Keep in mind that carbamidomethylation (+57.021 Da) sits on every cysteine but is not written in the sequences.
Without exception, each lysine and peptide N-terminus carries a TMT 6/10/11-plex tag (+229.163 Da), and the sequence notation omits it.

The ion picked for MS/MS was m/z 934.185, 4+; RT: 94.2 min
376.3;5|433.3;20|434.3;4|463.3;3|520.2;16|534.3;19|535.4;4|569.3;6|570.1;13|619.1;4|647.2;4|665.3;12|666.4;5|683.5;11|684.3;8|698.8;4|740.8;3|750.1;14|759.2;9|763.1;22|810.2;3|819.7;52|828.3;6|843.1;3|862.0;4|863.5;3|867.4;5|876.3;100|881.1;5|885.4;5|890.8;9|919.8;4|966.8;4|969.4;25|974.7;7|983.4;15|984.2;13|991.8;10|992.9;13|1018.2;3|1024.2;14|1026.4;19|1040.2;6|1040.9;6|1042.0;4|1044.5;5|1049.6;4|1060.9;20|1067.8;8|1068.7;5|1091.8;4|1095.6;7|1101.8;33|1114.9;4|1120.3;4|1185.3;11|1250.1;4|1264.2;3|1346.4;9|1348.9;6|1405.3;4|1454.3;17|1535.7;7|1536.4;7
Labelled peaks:
376.3 → y(1)
433.3 → y(2)
434.3 → y(2)+i
520.2 → b(7)^2
534.3 → y(3)
535.4 → y(3)+i
570.1 → b(8)^2
665.3 → y(4)
666.4 → y(4)+i
698.8 → b(10)^2
759.2 → y(11)^2
763.1 → b(11)^2
819.7 → b(12)^2
828.3 → y(5)
876.3 → b(13)^2
969.4 → b(15)^2
983.4 → y(15)-H2O^2
992.9 → y(15)^2
1026.4 → y(7)-H2O or b(16)^2
1044.5 → y(7)
1060.9 → b(17)-H3PO4^2
1185.3 → y(19)-H3PO4^2
1264.2 → b(20)^2
1348.9 → y(22)-H3PO4^2
Likeliest peptide: DIDHETVVEEQIIGENS(ph)PPDYSEYMTGK
Est. probability: 90%
Also possible: DIDHETVVEEQIIGENSPPDY(ph)SEYMTGK (confidence 10%)
Modifications: phosphorylation on S17; Elemental formula: C153[13C]8H248N35[15N]2O60PS; Theoretical neutral mass: 3732.7160 Da; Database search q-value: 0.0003; Organism: Homo sapiens; Neutral mass: 3732.711 Da

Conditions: Source organism: Homo sapiens. Sample conditions: strain: HEK293T; material: cells; extract: phosphopeptide enrichment (Fe-NTA); fraction: 5. For digestion, trypsin was used. Run on Orbitrap Fusion Lumos, fragmented with CID. Fragment tolerance: 0.5 m/z.